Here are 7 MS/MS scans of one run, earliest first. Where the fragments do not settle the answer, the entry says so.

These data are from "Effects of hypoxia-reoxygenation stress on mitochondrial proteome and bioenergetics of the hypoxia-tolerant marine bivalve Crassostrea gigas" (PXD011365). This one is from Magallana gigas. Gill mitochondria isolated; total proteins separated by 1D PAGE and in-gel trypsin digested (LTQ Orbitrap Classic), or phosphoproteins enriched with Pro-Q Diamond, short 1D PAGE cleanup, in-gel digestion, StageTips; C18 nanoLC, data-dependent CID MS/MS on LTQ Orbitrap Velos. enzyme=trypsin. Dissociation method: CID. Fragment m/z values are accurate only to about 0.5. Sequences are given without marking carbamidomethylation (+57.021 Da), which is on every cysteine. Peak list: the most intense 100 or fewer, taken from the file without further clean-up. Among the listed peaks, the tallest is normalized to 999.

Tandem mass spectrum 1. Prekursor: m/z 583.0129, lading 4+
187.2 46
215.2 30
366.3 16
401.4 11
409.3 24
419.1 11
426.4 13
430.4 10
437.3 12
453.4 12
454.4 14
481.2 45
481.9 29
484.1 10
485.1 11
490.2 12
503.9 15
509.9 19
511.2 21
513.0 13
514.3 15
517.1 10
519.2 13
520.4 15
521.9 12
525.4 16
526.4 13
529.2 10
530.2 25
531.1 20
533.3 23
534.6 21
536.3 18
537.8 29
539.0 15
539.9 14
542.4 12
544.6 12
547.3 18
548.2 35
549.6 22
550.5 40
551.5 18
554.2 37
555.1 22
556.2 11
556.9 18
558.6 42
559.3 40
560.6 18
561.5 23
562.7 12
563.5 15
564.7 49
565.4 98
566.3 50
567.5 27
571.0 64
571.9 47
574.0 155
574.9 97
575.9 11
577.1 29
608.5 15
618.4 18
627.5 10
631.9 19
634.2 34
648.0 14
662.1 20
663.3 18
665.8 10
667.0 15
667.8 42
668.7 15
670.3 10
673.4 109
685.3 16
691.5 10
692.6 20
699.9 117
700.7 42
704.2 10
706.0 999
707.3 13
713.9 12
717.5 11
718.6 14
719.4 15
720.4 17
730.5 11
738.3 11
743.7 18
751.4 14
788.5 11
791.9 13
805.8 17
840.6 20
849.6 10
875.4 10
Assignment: unassigned

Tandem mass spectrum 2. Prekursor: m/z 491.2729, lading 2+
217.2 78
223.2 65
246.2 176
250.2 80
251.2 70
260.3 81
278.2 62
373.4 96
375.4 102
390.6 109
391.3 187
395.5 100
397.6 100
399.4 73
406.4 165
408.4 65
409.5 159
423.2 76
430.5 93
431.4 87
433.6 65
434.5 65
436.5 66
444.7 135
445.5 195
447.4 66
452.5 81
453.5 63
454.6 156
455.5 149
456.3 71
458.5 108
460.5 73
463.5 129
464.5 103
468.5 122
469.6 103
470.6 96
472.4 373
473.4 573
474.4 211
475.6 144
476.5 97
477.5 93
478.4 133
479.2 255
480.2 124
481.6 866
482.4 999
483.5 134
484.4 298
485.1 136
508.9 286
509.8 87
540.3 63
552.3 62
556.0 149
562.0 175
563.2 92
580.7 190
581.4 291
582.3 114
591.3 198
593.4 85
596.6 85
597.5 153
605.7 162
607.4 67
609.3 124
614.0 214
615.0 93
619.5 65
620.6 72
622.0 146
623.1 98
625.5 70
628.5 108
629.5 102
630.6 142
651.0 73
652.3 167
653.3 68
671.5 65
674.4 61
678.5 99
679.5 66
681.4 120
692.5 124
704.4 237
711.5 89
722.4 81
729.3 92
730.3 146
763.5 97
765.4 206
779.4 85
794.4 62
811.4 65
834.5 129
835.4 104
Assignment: NYISIMIK
Posterior probability: 0.75
Fragment assignments: 260.3 (y2), 704.4 (y6), 434.5 (y7 2+), 278.2 (b2), 722.4 (b6), 250.2 (a2), 391.3 (y3 or b3), 591.3 (y5 or b5), 482.4 (parent-H2O 2+)

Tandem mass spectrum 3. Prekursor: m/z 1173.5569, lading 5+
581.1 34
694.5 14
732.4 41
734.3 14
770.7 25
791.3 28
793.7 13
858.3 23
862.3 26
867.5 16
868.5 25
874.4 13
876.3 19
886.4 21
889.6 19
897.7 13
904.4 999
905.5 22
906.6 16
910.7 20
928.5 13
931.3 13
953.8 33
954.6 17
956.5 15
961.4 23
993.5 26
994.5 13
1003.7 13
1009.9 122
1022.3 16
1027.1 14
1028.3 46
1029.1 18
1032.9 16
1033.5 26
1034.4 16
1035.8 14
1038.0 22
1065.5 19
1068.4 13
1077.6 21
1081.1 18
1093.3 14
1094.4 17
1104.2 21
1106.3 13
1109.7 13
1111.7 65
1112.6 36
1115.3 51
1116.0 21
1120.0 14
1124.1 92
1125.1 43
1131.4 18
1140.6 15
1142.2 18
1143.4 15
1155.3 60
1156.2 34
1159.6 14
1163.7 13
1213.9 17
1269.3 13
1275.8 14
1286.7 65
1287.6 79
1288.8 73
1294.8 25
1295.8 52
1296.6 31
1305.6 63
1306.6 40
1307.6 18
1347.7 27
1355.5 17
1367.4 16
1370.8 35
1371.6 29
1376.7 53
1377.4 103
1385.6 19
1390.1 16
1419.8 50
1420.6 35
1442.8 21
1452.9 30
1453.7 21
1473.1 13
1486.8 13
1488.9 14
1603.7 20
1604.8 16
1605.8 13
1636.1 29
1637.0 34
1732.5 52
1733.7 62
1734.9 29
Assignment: unidentified

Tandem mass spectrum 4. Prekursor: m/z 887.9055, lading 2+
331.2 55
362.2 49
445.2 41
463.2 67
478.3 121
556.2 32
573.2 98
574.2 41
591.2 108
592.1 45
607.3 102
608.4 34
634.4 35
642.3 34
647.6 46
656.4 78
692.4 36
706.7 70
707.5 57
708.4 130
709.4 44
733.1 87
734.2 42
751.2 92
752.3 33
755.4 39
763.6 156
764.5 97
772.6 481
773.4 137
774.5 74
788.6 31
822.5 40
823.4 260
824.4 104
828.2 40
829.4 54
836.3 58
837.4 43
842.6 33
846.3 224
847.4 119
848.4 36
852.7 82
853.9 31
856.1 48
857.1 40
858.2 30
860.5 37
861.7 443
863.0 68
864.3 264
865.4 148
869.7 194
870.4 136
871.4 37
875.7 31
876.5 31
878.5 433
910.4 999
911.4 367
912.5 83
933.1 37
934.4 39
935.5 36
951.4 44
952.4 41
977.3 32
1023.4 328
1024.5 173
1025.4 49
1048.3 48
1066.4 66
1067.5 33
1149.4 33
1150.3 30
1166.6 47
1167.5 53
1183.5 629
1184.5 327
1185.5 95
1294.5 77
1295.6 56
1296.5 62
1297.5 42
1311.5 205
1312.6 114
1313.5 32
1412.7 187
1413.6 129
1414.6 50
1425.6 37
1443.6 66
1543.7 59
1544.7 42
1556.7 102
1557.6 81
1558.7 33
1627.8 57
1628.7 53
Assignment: TEMTQCISDTEFLAK with an M+1 precursor
Posterior probability: 0.90
Fragment assignments: 331.2 (y3), 478.3 (y4), 607.3 (y5), 708.4 (y6), 823.4 (y7), 910.4 (y8), 1023.4 (y9), 1183.5 (y10), 1311.5 (y11), 1412.7 (y12), 1543.7 (y13), 772.6 (y13 2+), 362.2 (b3), 463.2 (b4), 591.2 (b5), 751.2 (b6), 864.3 (b7), 951.4 (b8), 1066.4 (b9), 1167.5 (b10), 1296.5 (b11), 1443.6 (b12), 1556.7 (b13), 1627.8 (b14), 1166.6 (y10-NH3), 1294.5 (y11-NH3), 445.2 (b4-H2O), 573.2 (b5-H2O), 733.1 (b6-H2O), 846.3 (b7-H2O), 934.4 (b8-NH3), 1048.3 (b9-H2O), 1149.4 (b10-H2O), 1425.6 (b12-H2O), 836.3 (a7), 878.5 (parent-H2O 2+), 592.1 (b5 13C), 608.4 (y5 13C), 709.4 (y6 13C), 752.3 (b6 13C), 824.4 (y7 13C), 847.4 (b7-H2O 13C), 865.4 (b7 13C), 911.4 (y8 13C), 1024.5 (y9 13C), 1067.5 (b9 13C), 1184.5 (y10 13C), 1295.6 (y11-NH3 13C), 1297.5 (b11 13C), 1312.6 (y11 13C), 1413.6 (y12 13C), 1544.7 (y13 13C), 1557.6 (b13 13C), 1628.7 (b14 13C)

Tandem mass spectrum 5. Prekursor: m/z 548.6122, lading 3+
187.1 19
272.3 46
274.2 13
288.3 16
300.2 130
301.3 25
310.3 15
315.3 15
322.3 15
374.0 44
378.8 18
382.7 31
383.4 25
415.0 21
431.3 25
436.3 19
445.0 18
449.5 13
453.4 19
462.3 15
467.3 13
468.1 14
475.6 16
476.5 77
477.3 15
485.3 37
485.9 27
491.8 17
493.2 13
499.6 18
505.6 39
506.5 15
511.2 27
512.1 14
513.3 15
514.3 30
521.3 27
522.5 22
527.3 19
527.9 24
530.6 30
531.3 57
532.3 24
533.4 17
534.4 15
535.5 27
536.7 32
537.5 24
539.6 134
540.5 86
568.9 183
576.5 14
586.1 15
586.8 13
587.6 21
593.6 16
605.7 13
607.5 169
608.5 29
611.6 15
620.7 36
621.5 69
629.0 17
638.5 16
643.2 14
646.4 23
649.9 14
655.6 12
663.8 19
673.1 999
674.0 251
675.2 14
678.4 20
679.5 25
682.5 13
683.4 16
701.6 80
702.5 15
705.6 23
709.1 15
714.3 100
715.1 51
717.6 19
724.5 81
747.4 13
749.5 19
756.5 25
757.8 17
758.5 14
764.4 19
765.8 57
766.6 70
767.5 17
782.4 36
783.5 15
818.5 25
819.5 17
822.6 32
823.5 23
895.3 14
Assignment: LWMDEGRPLEELR
Posterior probability: 0.60
Fragment assignments: 756.5 (y6), 607.5 (y10 2+), 673.1 (y11 2+), 300.2 (b2), 431.3 (b3), 714.3 (b6-H2O), 272.3 (a2), 715.1 (b6-H2O 13C)

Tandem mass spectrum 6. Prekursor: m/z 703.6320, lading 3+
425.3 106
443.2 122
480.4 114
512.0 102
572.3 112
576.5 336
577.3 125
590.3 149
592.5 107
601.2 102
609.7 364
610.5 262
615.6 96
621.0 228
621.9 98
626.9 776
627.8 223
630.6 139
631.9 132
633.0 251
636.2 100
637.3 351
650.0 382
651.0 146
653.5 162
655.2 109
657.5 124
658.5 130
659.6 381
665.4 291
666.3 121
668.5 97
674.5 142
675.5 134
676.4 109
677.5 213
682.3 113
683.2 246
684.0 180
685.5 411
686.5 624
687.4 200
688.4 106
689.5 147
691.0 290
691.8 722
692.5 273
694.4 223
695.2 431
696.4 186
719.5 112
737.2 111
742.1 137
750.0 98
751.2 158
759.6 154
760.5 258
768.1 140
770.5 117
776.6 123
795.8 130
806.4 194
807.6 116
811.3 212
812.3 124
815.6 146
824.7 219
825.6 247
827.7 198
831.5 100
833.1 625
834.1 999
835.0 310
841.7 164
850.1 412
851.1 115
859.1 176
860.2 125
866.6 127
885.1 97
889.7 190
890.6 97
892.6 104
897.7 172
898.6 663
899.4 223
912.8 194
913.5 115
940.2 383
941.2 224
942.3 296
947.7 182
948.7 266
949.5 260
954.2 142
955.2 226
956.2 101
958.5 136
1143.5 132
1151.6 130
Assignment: none found

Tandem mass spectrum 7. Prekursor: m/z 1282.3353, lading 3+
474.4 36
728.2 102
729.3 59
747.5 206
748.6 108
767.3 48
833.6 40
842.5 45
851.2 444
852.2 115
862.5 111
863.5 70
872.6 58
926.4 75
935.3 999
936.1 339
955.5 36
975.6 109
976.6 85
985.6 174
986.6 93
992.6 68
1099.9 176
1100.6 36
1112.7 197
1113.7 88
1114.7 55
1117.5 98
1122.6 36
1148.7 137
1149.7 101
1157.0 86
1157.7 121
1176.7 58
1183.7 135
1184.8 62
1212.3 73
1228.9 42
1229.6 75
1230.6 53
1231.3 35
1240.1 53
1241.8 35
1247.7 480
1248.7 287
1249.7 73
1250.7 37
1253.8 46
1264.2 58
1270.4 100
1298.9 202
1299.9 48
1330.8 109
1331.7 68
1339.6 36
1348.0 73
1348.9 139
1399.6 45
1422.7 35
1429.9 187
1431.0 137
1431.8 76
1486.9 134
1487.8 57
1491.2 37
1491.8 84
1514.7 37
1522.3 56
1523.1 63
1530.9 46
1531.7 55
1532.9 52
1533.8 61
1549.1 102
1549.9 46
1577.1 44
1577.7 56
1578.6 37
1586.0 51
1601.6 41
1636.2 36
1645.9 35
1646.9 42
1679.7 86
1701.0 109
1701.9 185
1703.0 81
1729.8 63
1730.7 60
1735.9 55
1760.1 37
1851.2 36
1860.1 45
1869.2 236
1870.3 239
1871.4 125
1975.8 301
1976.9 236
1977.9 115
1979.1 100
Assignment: no confident match